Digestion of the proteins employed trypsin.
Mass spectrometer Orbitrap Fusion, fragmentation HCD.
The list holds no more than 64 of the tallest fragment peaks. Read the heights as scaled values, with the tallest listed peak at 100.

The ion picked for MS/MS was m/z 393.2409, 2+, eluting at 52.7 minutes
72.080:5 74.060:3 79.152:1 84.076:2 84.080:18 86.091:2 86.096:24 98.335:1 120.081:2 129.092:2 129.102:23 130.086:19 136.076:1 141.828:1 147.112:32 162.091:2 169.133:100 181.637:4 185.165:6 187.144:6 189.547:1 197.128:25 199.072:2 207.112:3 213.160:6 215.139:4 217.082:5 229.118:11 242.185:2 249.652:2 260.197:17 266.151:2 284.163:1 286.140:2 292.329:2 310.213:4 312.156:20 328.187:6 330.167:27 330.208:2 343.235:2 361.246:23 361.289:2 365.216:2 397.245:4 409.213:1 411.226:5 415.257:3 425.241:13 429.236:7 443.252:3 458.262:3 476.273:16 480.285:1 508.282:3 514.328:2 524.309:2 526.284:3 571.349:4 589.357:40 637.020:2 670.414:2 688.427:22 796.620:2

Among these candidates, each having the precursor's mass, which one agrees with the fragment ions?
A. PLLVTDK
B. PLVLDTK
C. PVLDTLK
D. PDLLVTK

C fits best. How many b and y ions match? 2 for A, 4 for B, 10 for C and 2 for D.

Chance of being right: 0.99
What each peak is: 72.08 -> Imm-V | 74.06 -> Imm-T | 84.08 -> Imm-K-NH3 | 86.10 -> Imm-L/I | 129.10 -> y1-H2O | 130.09 -> y1-NH3 | 147.11 -> y1 | 169.13 -> a2 | 185.17 -> internal VL-CO | 187.14 -> internal TL-CO | 197.13 -> b2 | 199.07 -> internal DT-H2O | 213.16 -> internal VL | 215.14 -> internal TL | 217.08 -> internal DT | 229.12 -> internal LD | 242.19 -> y2-H2O | 260.20 -> y2 | 310.21 -> b3 | 312.16 -> internal LDT-H2O | 328.19 -> internal VLD | 330.17 -> internal LDT | 343.24 -> y3-H2O | 361.25 -> y3 | 397.25 -> a4 | 425.24 -> b4 | 429.24 -> internal VLDT | 443.25 -> internal LDTL | 458.26 -> y4-H2O | 476.27 -> y4 | 508.28 -> b5-H2O | 526.28 -> b5 | 571.35 -> y5-H2O | 589.36 -> y5 | 670.41 -> y6-H2O | 688.43 -> y6